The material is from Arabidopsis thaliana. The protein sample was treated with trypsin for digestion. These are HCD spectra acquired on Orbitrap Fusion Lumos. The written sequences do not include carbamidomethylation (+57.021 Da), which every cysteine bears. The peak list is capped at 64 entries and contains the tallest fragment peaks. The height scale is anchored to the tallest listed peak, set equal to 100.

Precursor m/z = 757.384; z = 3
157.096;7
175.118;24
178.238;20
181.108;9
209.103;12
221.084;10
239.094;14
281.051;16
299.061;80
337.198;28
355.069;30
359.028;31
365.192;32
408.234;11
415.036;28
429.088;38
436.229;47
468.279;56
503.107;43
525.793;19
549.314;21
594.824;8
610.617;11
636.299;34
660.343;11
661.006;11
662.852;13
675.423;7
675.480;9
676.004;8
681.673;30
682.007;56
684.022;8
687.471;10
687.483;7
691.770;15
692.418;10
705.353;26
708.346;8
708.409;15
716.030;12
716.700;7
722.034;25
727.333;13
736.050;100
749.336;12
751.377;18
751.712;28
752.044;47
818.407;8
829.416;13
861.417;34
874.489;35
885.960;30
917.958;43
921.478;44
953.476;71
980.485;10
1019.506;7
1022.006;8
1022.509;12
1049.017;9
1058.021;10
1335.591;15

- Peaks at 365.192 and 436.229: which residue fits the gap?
  The residue matching the gap of 71.037 is alanine (A), residue mass 71.037.

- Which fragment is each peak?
  157.10 is b2 | 175.12 is y1 | 337.20 is a4 | 365.19 is b4 | 408.23 is a5 | 436.23 is b5 | 468.28 is y8^2+ | 525.79 is y9^2+ | 549.31 is b6 | 662.85 is y11^2+ | 681.67 is y17^3+ | 682.01 is y17^3+ isotope | 692.42 is y6 | 705.35 is y18^3+ | 736.05 is precursor-64^3+ | 751.38 is precursor-18^3+ | 751.71 is precursor-17^3+ | 752.04 is precursor-17^3+ isotope | 829.42 is y14-64^2+ | 861.42 is y14^2+ | 885.96 is y15-64^2+ | 917.96 is y15^2+ | 921.48 is y16-64^2+ | 953.48 is y16^2+ | 1019.51 is b10-64 | 1022.01 is y17^2+ | 1022.51 is y17^2+ isotope | 1049.02 is y18-17^2+ | 1335.59 is b12

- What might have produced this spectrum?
  GVAHALSYM(ox)HHDRSPAIVHR
Certainty: 99%